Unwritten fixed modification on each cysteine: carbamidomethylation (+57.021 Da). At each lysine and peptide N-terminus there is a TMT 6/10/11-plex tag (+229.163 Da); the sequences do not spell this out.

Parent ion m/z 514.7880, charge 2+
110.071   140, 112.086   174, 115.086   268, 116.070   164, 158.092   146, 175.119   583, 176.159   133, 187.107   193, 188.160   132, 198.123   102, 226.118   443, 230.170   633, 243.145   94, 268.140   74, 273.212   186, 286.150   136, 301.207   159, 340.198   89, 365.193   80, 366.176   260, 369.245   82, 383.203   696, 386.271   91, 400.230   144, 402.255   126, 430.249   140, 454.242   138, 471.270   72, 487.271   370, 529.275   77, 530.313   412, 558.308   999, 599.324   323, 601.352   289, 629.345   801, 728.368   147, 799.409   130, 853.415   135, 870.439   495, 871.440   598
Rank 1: AEGAAPQR
Reliability: almost certain, 99%
Calculated mass: 1027.5613 Da | Error: +0.1 ppm | Explained intensity: 69% | Backbone bonds with an ion: 6 of 7 | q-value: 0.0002
Fragment matches: immonium R-NH3 at 112.086; y1-NH3 at 158.092; y1 at 175.119; internal PQ-CO at 198.123; internal PQ at 226.118; intact tag at 230.170; a1 at 273.212; y2-NH3 at 286.150; b1 at 301.207; y3-NH3 at 383.203; y3 at 400.230; a2 at 402.255; b2 at 430.249; y4-NH3 at 454.242; y4 at 471.270; b3 at 487.271; a4 at 530.313; b4 at 558.308; y6 at 599.324; a5 at 601.352; b5 at 629.345; y7 at 728.368

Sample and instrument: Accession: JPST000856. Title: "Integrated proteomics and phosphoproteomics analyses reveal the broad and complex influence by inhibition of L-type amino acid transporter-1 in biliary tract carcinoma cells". The specimen is from Homo sapiens. Experimental condition: strain: KKU-100; material: biliary tract cancer cells; extract: whole proteome. The protease here was trypsin. These spectra were measured on Q Exactive.